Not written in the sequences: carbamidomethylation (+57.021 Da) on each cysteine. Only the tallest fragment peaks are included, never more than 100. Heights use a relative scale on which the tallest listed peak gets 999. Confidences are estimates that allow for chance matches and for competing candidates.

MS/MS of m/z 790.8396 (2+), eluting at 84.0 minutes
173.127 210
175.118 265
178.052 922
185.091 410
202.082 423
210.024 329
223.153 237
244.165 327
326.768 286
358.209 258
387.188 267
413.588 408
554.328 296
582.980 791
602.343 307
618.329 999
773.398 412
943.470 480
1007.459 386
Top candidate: SNEDQSM[+15.9949]GNWQIR
Confidence: fairly confident, 90%
Modified residues: oxidation on M7
Elemental formula: C63H97N21O25S
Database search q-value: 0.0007
From protein: Prelamin-A/C (Lmna, P48678)
Species: Mus musculus
Precursor neutral mass: 1579.665 Da
Order not shown by the fragments: S1-N2, E3-Q5, S6-M7, G8-N9, W10-I12
Assigned peaks: y8-CH4SO at 943.470; b2 at 202.082; y6 at 773.398; y8 at 1007.459; y4 at 602.343; y1 at 175.118

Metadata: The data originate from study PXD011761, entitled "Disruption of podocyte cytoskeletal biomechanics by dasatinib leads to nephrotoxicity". Organism: Mus musculus. Sample details: strain: conditionally immortalized mouse podocyte line; material: differentiated podocytes (cultured cells); treatment: dasatinib; dose: 2 µM; time: 1 h treatment; extract: phosphotyrosine immunoprecipitation, in-gel trypsin digest. Protease for the digest: trypsin. Instrument used: Q Exactive.